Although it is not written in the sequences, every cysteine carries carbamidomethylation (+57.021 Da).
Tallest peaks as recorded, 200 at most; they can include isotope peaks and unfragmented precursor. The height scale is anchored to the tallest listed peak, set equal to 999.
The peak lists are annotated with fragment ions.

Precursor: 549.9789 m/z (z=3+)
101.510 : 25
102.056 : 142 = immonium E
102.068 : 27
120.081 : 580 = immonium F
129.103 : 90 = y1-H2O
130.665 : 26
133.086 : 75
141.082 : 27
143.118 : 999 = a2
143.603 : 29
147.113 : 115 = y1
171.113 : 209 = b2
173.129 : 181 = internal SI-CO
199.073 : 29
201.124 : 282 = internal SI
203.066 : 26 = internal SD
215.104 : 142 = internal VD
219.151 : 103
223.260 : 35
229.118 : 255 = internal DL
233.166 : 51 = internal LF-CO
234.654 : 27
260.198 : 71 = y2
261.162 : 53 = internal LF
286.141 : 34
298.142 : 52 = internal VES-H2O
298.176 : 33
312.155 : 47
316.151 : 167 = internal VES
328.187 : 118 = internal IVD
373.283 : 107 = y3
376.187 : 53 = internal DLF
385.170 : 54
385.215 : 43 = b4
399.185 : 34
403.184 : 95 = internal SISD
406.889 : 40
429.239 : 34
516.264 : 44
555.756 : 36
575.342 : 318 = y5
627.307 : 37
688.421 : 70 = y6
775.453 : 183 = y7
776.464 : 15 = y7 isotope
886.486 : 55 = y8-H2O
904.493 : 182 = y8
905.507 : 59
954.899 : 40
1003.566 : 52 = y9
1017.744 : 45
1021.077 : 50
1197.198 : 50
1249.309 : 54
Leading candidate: GIVDLFVESISDLLK [99%]
Mods: none
Chemical formula: C76H126N16O24
Theoretical neutral mass: 1646.9131 Da
Explained intensity: 81%
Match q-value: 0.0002
Source protein: HU family DNA-binding protein (TPE_1424, S6A8J1)
Neutral mass: 1646.915 Da
Residues the ladder does not order: G1-I2, V3-D4, L5-F6, S11-D12

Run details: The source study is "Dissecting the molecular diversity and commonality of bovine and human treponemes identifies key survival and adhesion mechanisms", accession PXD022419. Sample details: organism: Treponema pedis; material: cell pellet. Peptides were generated by digestion with trypsin. The instrument was Q Exactive.